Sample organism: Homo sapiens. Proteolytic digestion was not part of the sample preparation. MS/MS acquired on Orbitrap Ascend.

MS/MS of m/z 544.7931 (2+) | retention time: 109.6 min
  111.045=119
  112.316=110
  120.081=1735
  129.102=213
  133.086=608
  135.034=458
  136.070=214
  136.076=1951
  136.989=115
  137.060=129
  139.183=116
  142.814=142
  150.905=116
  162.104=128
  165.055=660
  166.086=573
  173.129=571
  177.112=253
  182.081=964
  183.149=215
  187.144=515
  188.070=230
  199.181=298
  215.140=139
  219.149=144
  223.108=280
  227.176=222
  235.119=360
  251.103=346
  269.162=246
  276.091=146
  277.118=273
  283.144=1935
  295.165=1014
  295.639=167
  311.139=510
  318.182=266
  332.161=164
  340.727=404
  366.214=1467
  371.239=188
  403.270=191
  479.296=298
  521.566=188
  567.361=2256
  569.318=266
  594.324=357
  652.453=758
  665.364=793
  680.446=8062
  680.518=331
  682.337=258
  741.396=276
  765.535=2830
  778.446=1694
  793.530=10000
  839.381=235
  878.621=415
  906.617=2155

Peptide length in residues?
Length: 9 residues.

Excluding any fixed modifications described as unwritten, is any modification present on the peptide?
No modifications to list.

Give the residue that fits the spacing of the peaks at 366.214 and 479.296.
A difference of 113.082 is observed; it matches leucine or isoleucine (L/I), residue mass 113.084.

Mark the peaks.
269.162: y2 +HL | 366.214: y3 +P | 479.296: y4 +L | 594.324: y5 +D | 665.364: y6 +A | 778.446: y7 +I | 311.139: b2 +YF | 283.144: a2 | 120.081: imm F | 136.076: imm Y

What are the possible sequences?
YFIADLPHL, probability 99%